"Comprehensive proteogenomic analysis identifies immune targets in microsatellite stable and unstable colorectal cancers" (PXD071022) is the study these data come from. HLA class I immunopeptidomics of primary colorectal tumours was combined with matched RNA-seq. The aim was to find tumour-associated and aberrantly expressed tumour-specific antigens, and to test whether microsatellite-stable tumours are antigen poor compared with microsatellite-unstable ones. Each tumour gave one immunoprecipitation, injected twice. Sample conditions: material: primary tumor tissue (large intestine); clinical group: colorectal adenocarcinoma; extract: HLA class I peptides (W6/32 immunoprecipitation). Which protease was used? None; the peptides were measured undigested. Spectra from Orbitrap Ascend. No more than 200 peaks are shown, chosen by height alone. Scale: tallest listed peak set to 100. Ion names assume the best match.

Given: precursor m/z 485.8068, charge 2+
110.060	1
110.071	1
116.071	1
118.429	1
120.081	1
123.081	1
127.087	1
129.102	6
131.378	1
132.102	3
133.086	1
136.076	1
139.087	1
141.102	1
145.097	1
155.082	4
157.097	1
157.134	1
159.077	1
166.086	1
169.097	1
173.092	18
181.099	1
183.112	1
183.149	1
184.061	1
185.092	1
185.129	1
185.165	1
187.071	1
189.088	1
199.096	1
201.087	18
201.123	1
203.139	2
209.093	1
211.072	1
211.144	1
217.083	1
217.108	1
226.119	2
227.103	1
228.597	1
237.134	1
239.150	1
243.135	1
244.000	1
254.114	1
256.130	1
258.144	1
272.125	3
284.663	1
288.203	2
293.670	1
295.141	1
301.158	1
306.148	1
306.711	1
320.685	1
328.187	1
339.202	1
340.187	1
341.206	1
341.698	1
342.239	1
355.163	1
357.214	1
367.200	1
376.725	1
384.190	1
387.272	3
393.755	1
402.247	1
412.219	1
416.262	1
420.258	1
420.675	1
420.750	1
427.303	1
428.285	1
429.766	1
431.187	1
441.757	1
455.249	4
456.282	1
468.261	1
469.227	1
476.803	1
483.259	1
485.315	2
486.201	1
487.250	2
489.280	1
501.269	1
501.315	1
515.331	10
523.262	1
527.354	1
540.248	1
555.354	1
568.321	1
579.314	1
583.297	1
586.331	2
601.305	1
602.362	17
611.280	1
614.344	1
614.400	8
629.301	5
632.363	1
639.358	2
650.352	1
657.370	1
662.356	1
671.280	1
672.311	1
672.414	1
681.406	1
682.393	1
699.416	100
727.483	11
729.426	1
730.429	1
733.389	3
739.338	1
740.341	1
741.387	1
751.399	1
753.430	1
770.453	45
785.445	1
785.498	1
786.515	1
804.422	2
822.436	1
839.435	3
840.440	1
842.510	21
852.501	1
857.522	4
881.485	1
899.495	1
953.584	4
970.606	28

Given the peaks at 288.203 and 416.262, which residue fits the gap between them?
The observed gap, 128.059, agrees with the residue mass of glutamine (Q), 128.059.

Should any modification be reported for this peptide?
No, nothing to report.

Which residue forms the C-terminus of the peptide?
Leucine or isoleucine [L/I].

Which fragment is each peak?
132.102 → y1 +L
288.203 → y2 +R
416.262 → y3 +Q
515.331 → y4 +V
614.400 → y5 +V
727.483 → y6 +L
842.510 → y7 +D
357.214 → b3 +KDL
456.282 → b4 +V
555.354 → b5 +V
420.258 → b7++ +QR
226.119 → b2-H2O
227.103 → b2-NH3
339.202 → b3-H2O
340.187 → b3-NH3
428.285 → a4
527.354 → a5
476.803 → precursor-H2O++
970.606 → precursor

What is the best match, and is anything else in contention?
KDLVVQRL (99%)
Probably mixed in: AEAPSQVRL, 2+, precursor 485.77. Ions: b2 201.087, b3 272.125, y3 387.272, y5 602.362, y6 699.416, y7 770.453, b8 839.435, y8 899.495